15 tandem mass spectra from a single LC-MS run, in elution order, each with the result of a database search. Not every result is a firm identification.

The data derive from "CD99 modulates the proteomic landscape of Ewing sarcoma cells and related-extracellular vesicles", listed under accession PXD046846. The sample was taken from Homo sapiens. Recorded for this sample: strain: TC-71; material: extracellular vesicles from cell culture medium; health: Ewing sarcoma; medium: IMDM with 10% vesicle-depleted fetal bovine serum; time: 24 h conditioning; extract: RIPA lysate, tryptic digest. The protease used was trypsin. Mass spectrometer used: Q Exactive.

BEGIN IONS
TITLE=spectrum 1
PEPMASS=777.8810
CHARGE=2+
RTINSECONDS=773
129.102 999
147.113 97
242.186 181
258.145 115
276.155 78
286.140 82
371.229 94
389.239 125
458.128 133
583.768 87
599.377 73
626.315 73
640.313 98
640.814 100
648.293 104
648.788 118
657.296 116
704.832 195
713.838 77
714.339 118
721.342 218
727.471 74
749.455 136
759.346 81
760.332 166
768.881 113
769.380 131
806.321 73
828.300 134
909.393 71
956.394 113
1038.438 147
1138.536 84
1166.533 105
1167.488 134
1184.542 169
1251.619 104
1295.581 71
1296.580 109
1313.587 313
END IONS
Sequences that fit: {"LKEC[Carbamidomethyl]C[Carbamidomethyl]DKPLLEK + a sodium ion in place of a proton (+21.982 Da) (site open)": "fairly high"}
Protein's organism: Bos taurus
Matched peaks: 147.113 [y1] | 276.155 [y2] | 389.239 [y3] | 599.377 [y5] | 727.471 [y6] | 1184.542 [y9] | 1313.587 [y10] | 657.296 [y10²⁺] | 721.342 [y11²⁺] | 242.186 [b2] | 371.229 [b3] | 828.300 [b6] | 956.394 [b7] | 1166.533 [b9] | 583.768 [b9²⁺] | 640.313 [b10²⁺] | 704.832 [b11²⁺] | 129.102 [y1-H2O] | 258.145 [y2-H2O] | 1295.581 [y10-H2O] | 648.293 [y10-H2O²⁺] | 648.788 [y10-NH3²⁺] | 1138.536 [a9] | 768.881 [precursor-H2O²⁺] | 640.814 [b10²⁺ 13C] | 769.380 [precursor-H2O²⁺ 13C] | 1296.580 [y10-H2O 13C]

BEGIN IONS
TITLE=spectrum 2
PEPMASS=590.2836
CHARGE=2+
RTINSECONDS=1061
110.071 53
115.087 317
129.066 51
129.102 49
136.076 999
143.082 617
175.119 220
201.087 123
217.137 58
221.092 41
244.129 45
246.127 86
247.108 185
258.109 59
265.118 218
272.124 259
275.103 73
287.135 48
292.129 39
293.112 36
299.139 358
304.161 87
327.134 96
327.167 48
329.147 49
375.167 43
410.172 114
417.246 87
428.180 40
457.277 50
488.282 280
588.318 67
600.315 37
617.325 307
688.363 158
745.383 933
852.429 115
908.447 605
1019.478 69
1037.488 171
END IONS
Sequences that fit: {"AAEYGAEALER": "high"}
Protein's organism: Bos taurus
Matched peaks: 175.119 [y1] | 304.161 [y2] | 417.246 [y3] | 488.282 [y4] | 617.325 [y5] | 688.363 [y6] | 745.383 [y7] | 908.447 [y8] | 1037.488 [y9] | 143.082 [b2] | 272.124 [b3] | 287.135 [y2-NH3] | 1019.478 [y9-H2O] | 115.087 [a2] | 244.129 [a3] | 129.066 [internal GA] | 201.087 [internal AE] | 221.092 [internal YG] | 258.109 [internal GAE] | 265.118 [internal EY-CO] | 275.103 [internal EY-H2O] | 292.129 [internal YGA] | 293.112 [internal EY] | 329.147 [internal GAEA] | 136.076 [imm(Y)]

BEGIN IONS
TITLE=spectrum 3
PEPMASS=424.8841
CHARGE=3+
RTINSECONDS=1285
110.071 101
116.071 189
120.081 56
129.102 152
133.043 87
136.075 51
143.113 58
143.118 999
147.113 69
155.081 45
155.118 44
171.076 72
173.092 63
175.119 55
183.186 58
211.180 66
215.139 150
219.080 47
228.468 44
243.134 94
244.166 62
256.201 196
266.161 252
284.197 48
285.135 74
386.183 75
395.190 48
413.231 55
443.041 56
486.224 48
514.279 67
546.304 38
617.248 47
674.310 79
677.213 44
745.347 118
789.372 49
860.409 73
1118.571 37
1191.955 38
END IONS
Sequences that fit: {"[Carbamidomethyl]-LLEAC[Carbamidomethyl]TFHKP": "medium"}
Matched peaks: 116.071 [y1] | 244.166 [y2] | 789.372 [y6] | 395.190 [y6²⁺] | 860.409 [y7] | 284.197 [b2] | 386.183 [y6-H2O²⁺] | 486.224 [y8-H2O²⁺] | 143.118 [a1] | 256.201 [a2] | 215.139 [internal LE-CO] | 243.134 [internal LE] | 266.161 [internal HK] | 285.135 [internal FH] | 413.231 [internal FHK] | 514.279 [internal TFHK] | 110.071 [imm(H)] | 120.081 [imm(F)] | 133.043 [imm(C(cam))]

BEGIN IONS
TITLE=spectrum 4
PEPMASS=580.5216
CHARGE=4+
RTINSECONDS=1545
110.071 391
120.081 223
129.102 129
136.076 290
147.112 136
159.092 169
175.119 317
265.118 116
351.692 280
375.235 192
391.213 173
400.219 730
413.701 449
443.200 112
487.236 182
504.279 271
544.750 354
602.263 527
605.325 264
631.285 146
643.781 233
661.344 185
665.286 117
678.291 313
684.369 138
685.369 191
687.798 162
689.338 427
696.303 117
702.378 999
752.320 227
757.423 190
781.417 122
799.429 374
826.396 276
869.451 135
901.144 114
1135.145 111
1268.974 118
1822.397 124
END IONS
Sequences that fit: {"[Carbamidomethyl]-NRDFVHFDDTSEPPTETVR": "medium", "NRD[Carbamidomethyl]FVHFDDTSEPPTETVR": "very low"}
Same sequence; the site is what is uncertain.
Matched peaks, assuming the first: 175.119 [y1] | 375.235 [y3] | 504.279 [y4] | 605.325 [y5] | 702.378 [y6] | 351.692 [y6²⁺] | 799.429 [y7] | 400.219 [y7²⁺] | 443.200 [b3] | 689.338 [b5] | 826.396 [b6] | 413.701 [b6²⁺] | 487.236 [b7²⁺] | 544.750 [b8²⁺] | 602.263 [b9²⁺] | 696.303 [b11²⁺] | 684.369 [y6-H2O] | 781.417 [y7-H2O] | 391.213 [y7-H2O²⁺] | 643.781 [b10-H2O²⁺] | 661.344 [a5] | 110.071 [imm(H)] | 120.081 [imm(F)]

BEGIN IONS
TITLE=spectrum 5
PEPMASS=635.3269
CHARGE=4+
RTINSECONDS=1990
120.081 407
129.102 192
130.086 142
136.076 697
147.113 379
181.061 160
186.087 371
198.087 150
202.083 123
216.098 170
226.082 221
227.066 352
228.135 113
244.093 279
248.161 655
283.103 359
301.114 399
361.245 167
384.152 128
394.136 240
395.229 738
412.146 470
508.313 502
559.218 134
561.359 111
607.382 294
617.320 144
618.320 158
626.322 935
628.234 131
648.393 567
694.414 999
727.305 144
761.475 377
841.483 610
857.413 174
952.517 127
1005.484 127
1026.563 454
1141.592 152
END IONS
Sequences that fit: {"QVLSNENTQLNSNNGYLSTVTIK as its M+1 isotope": "fairly high"}
Protein's organism: Bos taurus
Matched peaks: 147.113 [y1] | 361.245 [y3] | 561.359 [y5] | 648.393 [y6] | 761.475 [y7] | 228.135 [b2] | 129.102 [y1-H2O] | 130.086 [y1-NH3] | 136.076 [imm(Y)]

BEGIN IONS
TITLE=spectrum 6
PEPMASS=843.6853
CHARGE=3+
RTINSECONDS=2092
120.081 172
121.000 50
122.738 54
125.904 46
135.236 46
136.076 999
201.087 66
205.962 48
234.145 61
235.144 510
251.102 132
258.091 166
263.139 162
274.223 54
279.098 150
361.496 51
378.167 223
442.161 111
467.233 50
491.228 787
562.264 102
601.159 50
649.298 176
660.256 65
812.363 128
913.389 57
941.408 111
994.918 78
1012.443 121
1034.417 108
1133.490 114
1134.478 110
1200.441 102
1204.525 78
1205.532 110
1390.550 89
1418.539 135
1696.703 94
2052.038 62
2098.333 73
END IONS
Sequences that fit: {"VYDYYETDEFAVAEYSAPC[Carbamidomethyl]SK, carrying a sodium ion in place of a proton (+21.982 Da) at an undetermined site": "fairly high"}
Protein's organism: Bos taurus
Matched peaks: 234.145 [y2] | 491.228 [y4] | 562.264 [y5] | 649.298 [y6] | 812.363 [y7] | 941.408 [y8] | 1012.443 [y9] | 1696.703 [y15] | 913.389 [y16²⁺] | 994.918 [y17²⁺] | 263.139 [b2] | 378.167 [b3] | 1200.441 [b9] | 1418.539 [b11] | 235.144 [a2] | 1390.550 [a11] | 201.087 [internal AE] | 251.102 [internal YS] | 258.091 [internal PC[Carbamidomethyl]] | 279.098 [internal YD] | 442.161 [internal YDY] | 120.081 [imm(F)] | 136.076 [imm(Y)]

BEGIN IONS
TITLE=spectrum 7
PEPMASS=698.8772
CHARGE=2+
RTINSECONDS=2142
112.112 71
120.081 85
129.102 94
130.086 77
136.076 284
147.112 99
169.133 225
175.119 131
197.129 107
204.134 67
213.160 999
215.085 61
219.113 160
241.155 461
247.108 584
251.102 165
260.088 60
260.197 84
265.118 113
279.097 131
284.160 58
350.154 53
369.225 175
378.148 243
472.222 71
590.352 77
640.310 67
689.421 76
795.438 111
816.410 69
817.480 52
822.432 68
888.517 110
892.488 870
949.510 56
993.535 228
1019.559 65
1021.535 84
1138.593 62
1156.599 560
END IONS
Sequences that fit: unassigned

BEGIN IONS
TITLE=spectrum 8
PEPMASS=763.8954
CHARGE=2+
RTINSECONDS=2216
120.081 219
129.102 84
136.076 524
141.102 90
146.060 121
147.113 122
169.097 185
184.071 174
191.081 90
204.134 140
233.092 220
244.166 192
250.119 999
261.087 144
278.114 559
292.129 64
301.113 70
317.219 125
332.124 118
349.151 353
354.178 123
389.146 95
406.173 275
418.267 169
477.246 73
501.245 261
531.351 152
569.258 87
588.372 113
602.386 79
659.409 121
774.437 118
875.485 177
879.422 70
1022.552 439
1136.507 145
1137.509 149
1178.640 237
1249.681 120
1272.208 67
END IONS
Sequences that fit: not identified

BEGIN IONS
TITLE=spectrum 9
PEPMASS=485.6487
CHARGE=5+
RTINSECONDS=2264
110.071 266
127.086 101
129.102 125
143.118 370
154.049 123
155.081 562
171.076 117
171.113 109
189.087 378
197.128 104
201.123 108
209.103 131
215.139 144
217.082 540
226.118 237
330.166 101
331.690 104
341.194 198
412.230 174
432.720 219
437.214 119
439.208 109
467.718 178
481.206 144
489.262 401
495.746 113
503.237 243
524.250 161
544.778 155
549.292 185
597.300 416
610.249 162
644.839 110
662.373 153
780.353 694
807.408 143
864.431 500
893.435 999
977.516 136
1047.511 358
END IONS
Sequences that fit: {"AVEHLDDLPGALSELSDLHAH[Carbamidomethyl]K": "medium"}
Matched peaks: 341.194 [y2] | 412.230 [y3] | 549.292 [y4] | 662.373 [y5] | 331.690 [y5²⁺] | 864.431 [y7] | 432.720 [y7²⁺] | 977.516 [y8] | 489.262 [y8²⁺] | 597.300 [y10²⁺] | 171.113 [b2] | 437.214 [b4] | 780.353 [b7] | 893.435 [b8] | 495.746 [b9²⁺] | 1047.511 [b10] | 129.102 [y1-H2O] | 544.778 [y9-H2O²⁺] | 644.839 [y11-H2O²⁺] | 143.118 [a2] | 127.086 [internal PG-CO] | 155.081 [internal PG] | 189.087 [internal SE-CO] | 201.123 [internal LS] | 209.103 [internal HA] | 217.082 [internal SE] | 226.118 [internal PGA] | 330.166 [internal LSE] | 481.206 [internal HLDD] | 110.071 [imm(H)]

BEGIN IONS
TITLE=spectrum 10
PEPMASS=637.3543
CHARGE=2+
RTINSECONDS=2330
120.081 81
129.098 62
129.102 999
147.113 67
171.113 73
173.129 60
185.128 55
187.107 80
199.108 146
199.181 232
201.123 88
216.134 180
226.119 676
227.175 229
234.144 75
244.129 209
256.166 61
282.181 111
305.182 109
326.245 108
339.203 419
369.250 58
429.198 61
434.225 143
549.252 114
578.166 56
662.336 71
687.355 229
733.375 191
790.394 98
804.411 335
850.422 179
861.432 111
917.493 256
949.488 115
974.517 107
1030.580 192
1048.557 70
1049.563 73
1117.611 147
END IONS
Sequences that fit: no confident match

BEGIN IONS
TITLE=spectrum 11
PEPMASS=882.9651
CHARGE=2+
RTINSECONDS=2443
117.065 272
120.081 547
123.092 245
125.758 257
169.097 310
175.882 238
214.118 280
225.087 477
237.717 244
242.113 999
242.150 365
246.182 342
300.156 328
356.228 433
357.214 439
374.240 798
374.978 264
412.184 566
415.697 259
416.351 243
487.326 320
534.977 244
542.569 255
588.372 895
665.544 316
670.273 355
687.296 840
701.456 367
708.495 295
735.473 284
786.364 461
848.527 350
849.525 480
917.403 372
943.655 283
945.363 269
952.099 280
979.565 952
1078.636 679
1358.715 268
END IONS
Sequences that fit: {"[Carbamidomethyl]-SPTSQEVMFLTIQVK": "medium"}
Matched peaks: 246.182 [y2] | 374.240 [y3] | 487.326 [y4] | 588.372 [y5] | 701.456 [y6] | 848.527 [y7] | 979.565 [y8] | 1078.636 [y9] | 242.113 [b2] | 687.296 [b6] | 786.364 [b7] | 917.403 [b8] | 356.228 [y3-H2O] | 357.214 [y3-NH3] | 412.184 [b4-H2O] | 670.273 [b6-NH3] | 117.065 [a1] | 214.118 [a2] | 242.150 [internal IQ] | 120.081 [imm(F)]

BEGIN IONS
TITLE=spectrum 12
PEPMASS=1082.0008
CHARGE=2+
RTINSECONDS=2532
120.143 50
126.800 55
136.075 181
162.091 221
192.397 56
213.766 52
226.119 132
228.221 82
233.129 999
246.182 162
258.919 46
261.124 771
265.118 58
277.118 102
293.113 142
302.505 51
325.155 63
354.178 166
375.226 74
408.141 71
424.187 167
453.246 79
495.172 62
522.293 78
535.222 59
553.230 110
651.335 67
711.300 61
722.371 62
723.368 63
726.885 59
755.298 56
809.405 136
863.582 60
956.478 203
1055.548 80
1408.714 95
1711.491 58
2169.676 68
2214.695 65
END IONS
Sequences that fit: {"[Delta:H(2)C(2)]-AYYEDSPQQVFSAEFEVK": "fairly high"}
Protein's organism: Bos taurus
Matched peaks: 246.182 [y2] | 375.226 [y3] | 522.293 [y4] | 651.335 [y5] | 722.371 [y6] | 809.405 [y7] | 956.478 [y8] | 1055.548 [y9] | 1408.714 [y12] | 261.124 [b2] | 424.187 [b3] | 553.230 [b4] | 535.222 [b4-H2O] | 233.129 [a2] | 226.119 [internal PQ] | 265.118 [internal YE-CO] | 277.118 [internal EF] | 293.113 [internal YE] | 354.178 [internal PQQ] | 408.141 [internal YED] | 453.246 [internal PQQV] | 495.172 [internal YEDS] | 136.075 [imm(Y)]

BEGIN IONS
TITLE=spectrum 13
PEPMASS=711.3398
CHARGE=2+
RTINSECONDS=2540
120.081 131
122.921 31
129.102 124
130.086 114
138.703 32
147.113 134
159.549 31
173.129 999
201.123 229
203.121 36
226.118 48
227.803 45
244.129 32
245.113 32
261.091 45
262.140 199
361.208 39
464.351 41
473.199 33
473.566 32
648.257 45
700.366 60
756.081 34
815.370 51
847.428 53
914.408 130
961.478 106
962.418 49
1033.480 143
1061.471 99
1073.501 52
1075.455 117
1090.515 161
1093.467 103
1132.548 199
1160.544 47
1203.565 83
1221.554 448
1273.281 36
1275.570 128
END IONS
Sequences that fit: unknown

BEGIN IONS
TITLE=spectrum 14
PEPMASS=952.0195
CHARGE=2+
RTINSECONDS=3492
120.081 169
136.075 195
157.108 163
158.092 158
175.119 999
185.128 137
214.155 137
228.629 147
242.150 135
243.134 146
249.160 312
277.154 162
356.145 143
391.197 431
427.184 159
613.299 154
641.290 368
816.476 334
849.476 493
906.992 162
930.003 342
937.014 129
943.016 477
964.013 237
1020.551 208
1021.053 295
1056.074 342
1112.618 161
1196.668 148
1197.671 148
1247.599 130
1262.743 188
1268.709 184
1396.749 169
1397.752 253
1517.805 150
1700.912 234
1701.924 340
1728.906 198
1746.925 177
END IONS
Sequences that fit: unidentified

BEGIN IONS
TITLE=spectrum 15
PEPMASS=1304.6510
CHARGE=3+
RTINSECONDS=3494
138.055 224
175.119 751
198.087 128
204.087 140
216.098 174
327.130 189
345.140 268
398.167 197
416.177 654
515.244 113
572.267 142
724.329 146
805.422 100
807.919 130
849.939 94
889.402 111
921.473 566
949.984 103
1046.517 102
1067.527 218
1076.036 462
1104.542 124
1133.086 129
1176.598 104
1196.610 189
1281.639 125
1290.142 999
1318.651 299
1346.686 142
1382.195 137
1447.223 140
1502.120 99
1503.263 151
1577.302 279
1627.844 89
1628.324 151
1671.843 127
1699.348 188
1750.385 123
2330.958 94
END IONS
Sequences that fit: {"[Carbamidomethyl]-GTEAVGSTFLEAIPMSLPPDVEFNRPFLC[Carbamidomethyl]ILYDR": "low"}
Matched peaks: 175.119 [y1] | 1196.610 [y9] | 921.473 [y14²⁺] | 1076.036 [y17²⁺] | 1290.142 [y21²⁺] | 1346.686 [y22²⁺] | 1382.195 [y23²⁺] | 1503.263 [y25²⁺] | 1699.348 [y29²⁺] | 216.098 [b2] | 345.140 [b3] | 416.177 [b4] | 515.244 [b5] | 572.267 [b6] | 1067.527 [y17-NH3²⁺] | 1281.639 [y21-NH3²⁺] | 198.087 [b2-H2O] | 327.130 [b3-H2O] | 398.167 [b4-H2O] | 889.402 [b9-H2O]